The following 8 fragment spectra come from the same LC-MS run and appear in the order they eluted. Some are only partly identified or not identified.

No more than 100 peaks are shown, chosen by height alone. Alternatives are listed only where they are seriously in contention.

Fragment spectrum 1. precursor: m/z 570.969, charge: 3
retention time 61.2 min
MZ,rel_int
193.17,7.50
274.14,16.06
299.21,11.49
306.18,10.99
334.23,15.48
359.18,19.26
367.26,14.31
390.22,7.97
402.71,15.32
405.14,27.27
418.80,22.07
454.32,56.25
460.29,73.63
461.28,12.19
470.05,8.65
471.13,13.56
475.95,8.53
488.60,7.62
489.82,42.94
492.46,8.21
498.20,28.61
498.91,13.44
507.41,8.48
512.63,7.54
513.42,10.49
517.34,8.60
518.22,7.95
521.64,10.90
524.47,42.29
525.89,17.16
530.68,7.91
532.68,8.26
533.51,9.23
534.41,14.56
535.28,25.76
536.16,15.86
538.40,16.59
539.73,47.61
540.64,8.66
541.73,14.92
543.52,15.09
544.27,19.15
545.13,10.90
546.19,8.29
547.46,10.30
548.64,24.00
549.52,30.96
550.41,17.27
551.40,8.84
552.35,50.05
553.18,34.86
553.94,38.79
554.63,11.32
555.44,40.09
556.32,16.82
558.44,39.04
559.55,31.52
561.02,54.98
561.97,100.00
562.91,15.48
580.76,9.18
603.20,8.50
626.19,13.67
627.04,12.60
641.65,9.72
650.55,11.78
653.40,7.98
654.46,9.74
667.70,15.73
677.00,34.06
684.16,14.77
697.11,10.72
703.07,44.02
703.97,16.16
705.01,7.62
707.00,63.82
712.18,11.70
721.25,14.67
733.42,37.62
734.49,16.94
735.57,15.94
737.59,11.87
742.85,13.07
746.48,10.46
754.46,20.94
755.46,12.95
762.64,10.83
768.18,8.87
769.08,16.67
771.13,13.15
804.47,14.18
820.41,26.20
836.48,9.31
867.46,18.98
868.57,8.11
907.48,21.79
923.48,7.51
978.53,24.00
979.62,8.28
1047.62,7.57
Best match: (cam)-LQISHEAAAC(cam)ITALR
ID confidence: 0.85
Formula: C72H123N23O23S; Intensity explained: 31%
Marked peaks: 299.21 b2, 359.18 y3, 402.71 y7^2+, 418.80 b7^2+, 454.32 b8^2+, 460.29 y4, 461.28 y4 iso1, 489.82 b9^2+, 538.40 y10^2+, 561.02 b10-H2O^2+, 650.55 y12^2+, 677.00 b12^2+, 707.00 y13^2+, 733.42 y6, 734.49 y6 iso1, 769.08 b14^2+, 771.13 y14^2+, 804.47 y7, 836.48 b7, 907.48 b8, 978.53 b9, 979.62 b9 iso1

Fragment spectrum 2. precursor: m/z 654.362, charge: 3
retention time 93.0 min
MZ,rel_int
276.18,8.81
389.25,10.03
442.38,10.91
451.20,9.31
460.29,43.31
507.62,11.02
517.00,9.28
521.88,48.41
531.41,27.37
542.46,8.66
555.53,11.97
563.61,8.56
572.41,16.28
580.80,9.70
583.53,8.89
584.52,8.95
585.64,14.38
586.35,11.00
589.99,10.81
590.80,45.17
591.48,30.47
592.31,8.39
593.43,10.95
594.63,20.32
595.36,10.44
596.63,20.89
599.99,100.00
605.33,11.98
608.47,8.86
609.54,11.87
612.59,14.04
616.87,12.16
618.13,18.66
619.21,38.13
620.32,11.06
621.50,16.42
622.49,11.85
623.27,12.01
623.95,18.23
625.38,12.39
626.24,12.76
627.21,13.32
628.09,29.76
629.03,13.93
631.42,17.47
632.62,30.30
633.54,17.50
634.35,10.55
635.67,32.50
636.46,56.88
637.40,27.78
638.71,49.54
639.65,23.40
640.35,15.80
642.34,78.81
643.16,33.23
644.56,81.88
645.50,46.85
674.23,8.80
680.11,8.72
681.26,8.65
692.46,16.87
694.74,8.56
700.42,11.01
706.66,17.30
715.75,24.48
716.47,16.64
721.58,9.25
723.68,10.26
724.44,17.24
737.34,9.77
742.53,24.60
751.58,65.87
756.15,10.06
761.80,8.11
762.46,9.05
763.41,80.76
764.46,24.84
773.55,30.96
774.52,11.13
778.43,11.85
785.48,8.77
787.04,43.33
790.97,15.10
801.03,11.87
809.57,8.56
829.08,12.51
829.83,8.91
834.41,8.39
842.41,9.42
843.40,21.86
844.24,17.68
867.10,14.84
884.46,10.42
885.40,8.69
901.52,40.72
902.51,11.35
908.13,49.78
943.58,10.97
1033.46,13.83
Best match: (cam)-GHVDILAPTVQELAALEK
ID confidence: 0.50
Competing matches: GH(cam)VDILAPTVQELAALEK, 0.20
Too few site-determining ions to place the modification firmly.
Marked peaks for the first candidate: 276.18 y2, 389.25 y3, 460.29 y4, 521.88 b10-H2O^2+, 531.41 y5, 599.99 y11^2+, 635.67 y12^2+, 644.56 y6, 692.46 b6, 751.58 b14^2+, 763.41 b7, 764.46 b7 iso1, 773.55 y7, 774.52 y7 iso1, 787.04 b15^2+, 901.52 y8, 902.51 y8 iso1, 908.13 b17^2+

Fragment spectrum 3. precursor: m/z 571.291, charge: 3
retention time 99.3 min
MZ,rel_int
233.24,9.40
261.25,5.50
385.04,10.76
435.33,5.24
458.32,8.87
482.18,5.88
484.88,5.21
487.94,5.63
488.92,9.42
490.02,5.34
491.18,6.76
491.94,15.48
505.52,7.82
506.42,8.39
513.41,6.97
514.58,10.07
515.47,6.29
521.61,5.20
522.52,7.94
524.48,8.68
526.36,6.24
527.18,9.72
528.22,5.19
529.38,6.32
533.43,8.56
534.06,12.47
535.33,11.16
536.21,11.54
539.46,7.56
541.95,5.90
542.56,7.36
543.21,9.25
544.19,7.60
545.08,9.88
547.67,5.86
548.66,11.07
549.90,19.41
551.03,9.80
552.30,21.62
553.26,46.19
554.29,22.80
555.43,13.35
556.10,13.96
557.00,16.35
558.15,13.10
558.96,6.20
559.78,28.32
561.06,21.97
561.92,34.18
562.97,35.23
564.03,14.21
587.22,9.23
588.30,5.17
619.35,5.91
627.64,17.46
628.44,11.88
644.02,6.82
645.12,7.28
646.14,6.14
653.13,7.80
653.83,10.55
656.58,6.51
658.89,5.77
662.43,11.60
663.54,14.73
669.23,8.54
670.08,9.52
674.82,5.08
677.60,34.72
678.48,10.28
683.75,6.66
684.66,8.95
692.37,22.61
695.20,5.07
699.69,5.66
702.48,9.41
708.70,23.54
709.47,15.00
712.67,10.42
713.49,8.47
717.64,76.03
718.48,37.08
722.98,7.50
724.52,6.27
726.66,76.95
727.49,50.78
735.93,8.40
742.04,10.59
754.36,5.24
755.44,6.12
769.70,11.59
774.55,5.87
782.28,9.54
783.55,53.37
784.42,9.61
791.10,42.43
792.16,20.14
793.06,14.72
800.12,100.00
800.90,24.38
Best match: IFQNLDGALDEVVLK with a calcium ion in place of two protons (+37.947 Da) (unlocalised)
ID confidence: 0.90
Marked peaks: 233.24 a2, 261.25 b2, 458.32 y4, 587.22 y5, 662.43 y12^2+, 677.60 b12^2+, 702.48 y6, 726.66 y13^2+ or b13^2+, 783.55 b14^2+, 800.12 y14^2+

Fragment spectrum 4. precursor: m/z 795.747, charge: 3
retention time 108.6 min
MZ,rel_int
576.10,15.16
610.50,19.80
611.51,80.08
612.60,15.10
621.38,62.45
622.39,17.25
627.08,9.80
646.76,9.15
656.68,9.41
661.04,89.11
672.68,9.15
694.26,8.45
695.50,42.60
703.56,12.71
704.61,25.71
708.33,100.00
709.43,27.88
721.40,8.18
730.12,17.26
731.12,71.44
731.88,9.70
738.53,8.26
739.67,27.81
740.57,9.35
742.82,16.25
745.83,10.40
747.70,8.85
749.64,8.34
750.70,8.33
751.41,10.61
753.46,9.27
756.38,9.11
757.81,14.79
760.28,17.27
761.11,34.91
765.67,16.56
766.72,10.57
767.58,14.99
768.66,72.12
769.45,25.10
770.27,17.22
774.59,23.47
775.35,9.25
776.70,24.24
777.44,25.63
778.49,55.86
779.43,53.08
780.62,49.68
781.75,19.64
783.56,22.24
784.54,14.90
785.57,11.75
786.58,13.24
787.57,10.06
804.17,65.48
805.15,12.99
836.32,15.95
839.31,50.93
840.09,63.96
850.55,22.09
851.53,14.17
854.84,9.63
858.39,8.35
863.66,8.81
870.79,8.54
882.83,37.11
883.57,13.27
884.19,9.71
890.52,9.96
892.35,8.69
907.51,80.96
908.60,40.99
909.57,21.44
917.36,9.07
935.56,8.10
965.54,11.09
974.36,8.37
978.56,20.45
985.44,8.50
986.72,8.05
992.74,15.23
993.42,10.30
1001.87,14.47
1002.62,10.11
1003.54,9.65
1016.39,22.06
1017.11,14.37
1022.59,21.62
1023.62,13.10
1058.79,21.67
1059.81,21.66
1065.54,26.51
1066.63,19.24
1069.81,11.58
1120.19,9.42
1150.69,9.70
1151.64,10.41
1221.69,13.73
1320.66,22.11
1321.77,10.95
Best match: (cam)-GPLLDDGALLQAVSAGAASPEFTK
ID confidence: 0.35
Competing matches: GPLLD(cam)DGALLQAVSAGAASPEFTK, 0.20; GPLLDD(cam)GALLQAVSAGAASPEFTK, 0.15
Too few site-determining ions to place the modification firmly.
Marked peaks for the first candidate: 611.51 b12^2+, 621.38 y5, 622.39 y5 iso1, 661.04 b13^2+, 695.50 b14-H2O^2+, 704.61 b14^2+, 708.33 y6, 709.43 y6 iso1, 731.12 b15-H2O^2+, 768.66 b16^2+, 779.43 y7, 804.17 b17^2+, 839.31 b18^2+, 850.55 y8, 851.53 y8 iso1, 882.83 b19^2+, 907.51 y9, 908.60 y9 iso1, 978.56 y10, 1022.59 b10, 1023.62 b10 iso1, 1065.54 y11, 1066.63 y11 iso1, 1069.81 b22^2+, 1120.19 b23^2+, 1150.69 b11, 1221.69 b12, 1320.66 b13, 1321.77 b13 iso1

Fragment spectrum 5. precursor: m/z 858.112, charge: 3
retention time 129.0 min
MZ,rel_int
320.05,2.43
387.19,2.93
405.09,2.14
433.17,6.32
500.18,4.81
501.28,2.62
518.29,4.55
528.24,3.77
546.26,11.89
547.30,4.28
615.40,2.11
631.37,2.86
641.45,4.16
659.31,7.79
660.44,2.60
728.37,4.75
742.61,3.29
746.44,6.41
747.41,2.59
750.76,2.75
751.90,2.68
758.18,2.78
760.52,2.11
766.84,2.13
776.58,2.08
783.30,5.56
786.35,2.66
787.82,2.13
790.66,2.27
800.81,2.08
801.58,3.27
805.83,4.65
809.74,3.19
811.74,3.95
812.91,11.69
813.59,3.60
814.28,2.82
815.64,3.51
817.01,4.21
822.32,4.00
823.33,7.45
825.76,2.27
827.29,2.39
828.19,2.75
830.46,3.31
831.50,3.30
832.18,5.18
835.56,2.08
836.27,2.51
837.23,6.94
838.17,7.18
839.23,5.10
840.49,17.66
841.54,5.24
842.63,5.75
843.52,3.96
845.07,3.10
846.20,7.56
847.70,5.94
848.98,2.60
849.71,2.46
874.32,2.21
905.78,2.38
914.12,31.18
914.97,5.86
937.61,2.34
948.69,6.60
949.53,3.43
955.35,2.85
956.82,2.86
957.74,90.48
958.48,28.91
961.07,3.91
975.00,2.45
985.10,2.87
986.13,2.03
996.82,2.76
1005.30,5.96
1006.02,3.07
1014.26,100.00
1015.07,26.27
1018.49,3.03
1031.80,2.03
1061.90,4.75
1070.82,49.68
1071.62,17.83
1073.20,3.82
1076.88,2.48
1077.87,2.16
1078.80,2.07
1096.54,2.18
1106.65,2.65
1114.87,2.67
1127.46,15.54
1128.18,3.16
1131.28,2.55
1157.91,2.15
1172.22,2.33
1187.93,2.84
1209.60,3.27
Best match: unassigned

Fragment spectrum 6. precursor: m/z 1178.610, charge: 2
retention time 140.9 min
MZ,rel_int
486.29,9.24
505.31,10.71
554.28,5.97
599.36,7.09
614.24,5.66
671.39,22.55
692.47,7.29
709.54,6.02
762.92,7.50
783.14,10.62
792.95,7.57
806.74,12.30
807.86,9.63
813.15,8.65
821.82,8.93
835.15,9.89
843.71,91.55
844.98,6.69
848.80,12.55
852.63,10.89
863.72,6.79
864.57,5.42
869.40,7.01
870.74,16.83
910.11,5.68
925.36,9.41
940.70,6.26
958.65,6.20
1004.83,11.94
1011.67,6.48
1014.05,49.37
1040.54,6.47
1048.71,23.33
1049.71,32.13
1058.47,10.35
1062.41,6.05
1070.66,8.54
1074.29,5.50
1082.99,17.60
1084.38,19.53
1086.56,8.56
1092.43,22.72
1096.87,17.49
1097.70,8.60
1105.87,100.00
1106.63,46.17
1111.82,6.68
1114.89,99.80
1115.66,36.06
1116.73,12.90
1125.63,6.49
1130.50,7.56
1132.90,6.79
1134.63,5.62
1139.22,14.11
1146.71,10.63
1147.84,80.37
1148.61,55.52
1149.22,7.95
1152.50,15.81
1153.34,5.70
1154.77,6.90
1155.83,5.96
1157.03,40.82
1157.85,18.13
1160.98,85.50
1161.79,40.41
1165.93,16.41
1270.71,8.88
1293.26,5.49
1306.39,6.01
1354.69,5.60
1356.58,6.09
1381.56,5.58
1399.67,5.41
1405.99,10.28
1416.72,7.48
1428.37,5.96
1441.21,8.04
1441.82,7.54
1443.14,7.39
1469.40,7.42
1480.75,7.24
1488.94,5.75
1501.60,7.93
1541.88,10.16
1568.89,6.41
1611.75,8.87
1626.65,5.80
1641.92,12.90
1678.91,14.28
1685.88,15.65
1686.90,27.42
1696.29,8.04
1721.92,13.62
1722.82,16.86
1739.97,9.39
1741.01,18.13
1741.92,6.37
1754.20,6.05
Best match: TAAFLLPILSQIYTDGPGEALK plus a calcium ion in place of two protons (+37.947 Da), site not determined
ID confidence: 0.40
Marked peaks: 486.29 b5-H2O, 599.36 b6-H2O, 614.24 y6, 671.39 y7, 821.82 y15^2+, 870.74 y16^2+, 925.36 y9, 940.70 b9, 1399.67 y13-NH3, 1416.72 y13, 1685.88 b15, 1721.92 y16-H2O, 1722.82 y16-NH3, 1739.97 y16

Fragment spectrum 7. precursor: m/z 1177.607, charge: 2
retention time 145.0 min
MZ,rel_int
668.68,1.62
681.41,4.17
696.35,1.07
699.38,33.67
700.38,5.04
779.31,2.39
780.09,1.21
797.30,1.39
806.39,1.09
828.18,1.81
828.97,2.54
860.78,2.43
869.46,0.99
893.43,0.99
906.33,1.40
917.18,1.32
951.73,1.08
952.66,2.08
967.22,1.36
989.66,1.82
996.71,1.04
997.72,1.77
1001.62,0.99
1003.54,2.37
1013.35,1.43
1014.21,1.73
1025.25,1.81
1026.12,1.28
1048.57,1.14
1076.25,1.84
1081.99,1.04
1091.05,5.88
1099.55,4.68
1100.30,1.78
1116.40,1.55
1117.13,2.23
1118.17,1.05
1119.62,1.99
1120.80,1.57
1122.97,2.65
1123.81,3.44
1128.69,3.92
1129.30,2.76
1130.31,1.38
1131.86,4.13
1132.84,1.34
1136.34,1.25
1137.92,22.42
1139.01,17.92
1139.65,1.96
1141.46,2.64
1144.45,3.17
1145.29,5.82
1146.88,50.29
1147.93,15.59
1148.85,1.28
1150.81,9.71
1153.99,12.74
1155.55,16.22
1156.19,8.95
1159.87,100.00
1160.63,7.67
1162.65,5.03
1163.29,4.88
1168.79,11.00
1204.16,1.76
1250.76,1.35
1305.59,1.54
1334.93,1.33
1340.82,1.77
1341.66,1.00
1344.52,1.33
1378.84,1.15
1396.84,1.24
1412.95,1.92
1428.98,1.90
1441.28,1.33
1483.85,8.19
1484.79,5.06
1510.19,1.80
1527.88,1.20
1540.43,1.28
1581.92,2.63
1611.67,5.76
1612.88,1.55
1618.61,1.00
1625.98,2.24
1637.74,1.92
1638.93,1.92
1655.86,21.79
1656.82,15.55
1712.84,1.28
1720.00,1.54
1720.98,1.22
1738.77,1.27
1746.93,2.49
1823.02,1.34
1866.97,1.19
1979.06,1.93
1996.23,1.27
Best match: no reliable match

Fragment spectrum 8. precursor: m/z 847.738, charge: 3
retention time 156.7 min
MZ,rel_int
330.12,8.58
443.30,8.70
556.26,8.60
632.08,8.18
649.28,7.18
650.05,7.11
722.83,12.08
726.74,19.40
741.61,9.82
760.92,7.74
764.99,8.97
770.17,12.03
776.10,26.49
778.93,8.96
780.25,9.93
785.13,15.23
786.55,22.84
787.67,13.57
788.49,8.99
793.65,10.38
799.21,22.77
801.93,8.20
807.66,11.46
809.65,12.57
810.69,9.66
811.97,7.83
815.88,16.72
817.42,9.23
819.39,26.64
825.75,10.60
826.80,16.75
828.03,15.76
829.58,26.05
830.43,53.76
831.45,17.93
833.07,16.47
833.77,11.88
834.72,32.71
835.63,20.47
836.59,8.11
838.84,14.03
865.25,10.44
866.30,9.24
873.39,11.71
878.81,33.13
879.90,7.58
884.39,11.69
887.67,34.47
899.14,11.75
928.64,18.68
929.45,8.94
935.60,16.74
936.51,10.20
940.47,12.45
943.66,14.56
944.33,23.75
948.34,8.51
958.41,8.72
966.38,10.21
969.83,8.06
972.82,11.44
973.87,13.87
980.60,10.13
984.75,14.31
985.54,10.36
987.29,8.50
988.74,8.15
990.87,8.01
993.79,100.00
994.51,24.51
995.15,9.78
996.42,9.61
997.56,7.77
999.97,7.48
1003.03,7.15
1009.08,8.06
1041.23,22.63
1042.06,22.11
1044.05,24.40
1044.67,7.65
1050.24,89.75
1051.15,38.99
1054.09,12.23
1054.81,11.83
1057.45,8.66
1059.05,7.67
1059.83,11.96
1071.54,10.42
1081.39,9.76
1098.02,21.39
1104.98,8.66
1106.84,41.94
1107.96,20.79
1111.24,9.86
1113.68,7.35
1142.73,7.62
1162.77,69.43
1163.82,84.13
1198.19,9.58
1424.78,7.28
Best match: TDLLIVLSDVEGLFDSPPGSDDAK and a potassium ion in place of a proton (+37.956 Da), position not fixed by the fragments
ID confidence: 0.25
Marked peaks: 330.12 b3, 443.30 b4, 556.26 b5, 786.55 y15^2+ or y8, 834.72 b15^2+, 873.39 y9, 878.81 b16^2+, 887.67 y17^2+, 993.79 y19^2+, 1050.24 y20^2+, 1104.98 b21^2+, 1106.84 y21^2+, 1162.77 b22^2+, 1198.19 b23^2+

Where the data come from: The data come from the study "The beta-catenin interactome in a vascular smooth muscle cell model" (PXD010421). Origin (species): Rattus norvegicus. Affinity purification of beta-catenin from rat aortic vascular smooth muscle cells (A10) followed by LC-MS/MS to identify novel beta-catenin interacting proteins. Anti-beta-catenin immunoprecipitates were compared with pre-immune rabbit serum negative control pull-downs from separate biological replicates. The sample: strain: A10 (ATCC CRL-1476); material: aortic vascular smooth muscle cells; medium: high glucose DMEM with 10% fetal bovine serum; treatment: anti-beta-catenin antibody pull-down; extract: immunoprecipitate eluate. The peptides come from proteins digested with trypsin. Instrument and fragmentation method: LTQ Orbitrap Elite, CID. Expect fragment mass errors of up to 0.5 m/z.